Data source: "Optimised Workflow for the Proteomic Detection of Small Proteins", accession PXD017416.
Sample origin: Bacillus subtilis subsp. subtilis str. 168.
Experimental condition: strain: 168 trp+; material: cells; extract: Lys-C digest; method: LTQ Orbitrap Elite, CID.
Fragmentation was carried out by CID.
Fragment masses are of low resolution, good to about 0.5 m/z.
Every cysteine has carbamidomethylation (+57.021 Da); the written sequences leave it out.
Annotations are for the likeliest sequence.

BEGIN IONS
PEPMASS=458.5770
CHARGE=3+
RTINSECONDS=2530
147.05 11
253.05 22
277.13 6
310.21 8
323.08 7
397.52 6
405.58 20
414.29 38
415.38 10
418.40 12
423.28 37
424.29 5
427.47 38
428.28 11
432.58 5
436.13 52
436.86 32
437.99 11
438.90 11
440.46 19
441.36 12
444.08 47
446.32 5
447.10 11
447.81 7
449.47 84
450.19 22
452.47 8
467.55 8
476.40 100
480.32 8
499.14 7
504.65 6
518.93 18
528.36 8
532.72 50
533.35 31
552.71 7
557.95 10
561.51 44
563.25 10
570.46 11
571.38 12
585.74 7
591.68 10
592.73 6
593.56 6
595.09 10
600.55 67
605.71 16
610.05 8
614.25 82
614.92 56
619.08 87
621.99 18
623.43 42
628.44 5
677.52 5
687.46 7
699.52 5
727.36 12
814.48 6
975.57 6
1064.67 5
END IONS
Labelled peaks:
m/z 476.40: b8++
m/z 619.08: y10++
m/z 614.25: b10++
m/z 532.72: b9++
m/z 561.51: y9++
m/z 423.28: y3+
m/z 253.05: b2+
m/z 147.05: y1+
m/z 438.90: y7-H2O++
m/z 563.25: b5-H2O+
m/z 610.05: y10-H2O++
m/z 480.32: b4+
m/z 310.21: y2+
m/z 447.81: y7++
m/z 397.52: y6++
m/z 1064.67: b9+
m/z 424.29: y3+ 13C
ID: HDNITVRDLYK
How sure: firm
Could also be: none
Modifications: none; Formula: C60H96N18O19; Theoretical neutral mass: 1372.7099 Da; Intensity explained: 37%; Bonds covered: 7 of 10; Protein: General stress protein 14 (ywrO, P80871); Residues: 28-38; Protein's organism: Bacillus subtilis